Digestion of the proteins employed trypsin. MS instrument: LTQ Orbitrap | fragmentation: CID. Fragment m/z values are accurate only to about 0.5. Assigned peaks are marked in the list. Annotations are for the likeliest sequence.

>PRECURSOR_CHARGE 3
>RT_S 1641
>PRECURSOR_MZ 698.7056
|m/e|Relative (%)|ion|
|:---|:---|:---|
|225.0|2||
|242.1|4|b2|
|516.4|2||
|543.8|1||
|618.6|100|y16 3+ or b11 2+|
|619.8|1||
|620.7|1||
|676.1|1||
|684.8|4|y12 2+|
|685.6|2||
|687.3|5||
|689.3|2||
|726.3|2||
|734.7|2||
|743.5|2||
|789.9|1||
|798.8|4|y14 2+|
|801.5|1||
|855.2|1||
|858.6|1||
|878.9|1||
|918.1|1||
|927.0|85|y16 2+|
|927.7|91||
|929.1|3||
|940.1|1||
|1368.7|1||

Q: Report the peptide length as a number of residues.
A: It has 18 residues.

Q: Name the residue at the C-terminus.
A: R (arginine).

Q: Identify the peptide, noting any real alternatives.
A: LQPC[+57.0215]QVPADKVDQVEVLR
Confidence: 0.99

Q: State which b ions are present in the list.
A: b2.

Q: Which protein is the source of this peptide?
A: Elongation factor G (fusA_1, A0A136WF04, Anaerotignum neopropionicum), residues 191 to 208.